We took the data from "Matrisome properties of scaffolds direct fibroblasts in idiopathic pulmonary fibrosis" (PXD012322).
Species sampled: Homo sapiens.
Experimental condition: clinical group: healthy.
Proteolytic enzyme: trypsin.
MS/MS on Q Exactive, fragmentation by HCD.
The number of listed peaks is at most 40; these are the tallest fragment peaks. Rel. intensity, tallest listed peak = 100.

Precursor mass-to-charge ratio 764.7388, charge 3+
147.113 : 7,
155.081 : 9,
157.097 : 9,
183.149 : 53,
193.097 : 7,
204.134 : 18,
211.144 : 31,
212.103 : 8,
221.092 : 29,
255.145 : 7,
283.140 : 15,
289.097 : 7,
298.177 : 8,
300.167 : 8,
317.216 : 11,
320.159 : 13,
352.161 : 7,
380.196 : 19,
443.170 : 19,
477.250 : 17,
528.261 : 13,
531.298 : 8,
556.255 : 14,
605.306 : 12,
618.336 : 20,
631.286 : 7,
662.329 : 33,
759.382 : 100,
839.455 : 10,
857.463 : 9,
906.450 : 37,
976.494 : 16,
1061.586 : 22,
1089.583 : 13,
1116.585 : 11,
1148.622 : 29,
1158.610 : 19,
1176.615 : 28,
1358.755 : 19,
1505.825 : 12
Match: YGVAARPGFGLSPIFPGGAC[+57.0215]LGK (99%)
Modified residues: carbamidomethylation on C20
Mass error: +2.6 ppm
Intensity explained: 86%
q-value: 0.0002
Interpreted peaks: 147.113 y1 +K | 204.134 y2 +G | 317.216 y3 +L | 477.250 y4 +C[+57.0215] | 605.306 y6 +GA | 662.329 y7 +G | 759.382 y8 +P | 380.196 y8^2+ | 906.450 y9 +F | 1116.585 y11 +PI | 221.092 b2 +YG | 320.159 b3 +V | 618.336 b6 +AAR | 976.494 b10 | 1089.583 b11 +L | 1176.615 b12 +S | 1158.610 b12-H2O | 193.097 a2 | 1061.586 a11 | 1148.622 a12 | 155.081 int PG | 157.097 int GV | 183.149 int PI-CO | 211.144 int PI | 212.103 int PGG | 283.140 int PGGA | 289.097 int GAC[+57.0215] | 298.177 int LSP | 443.170 int PGGAC[+57.0215] | 556.255 int PGGAC[+57.0215]L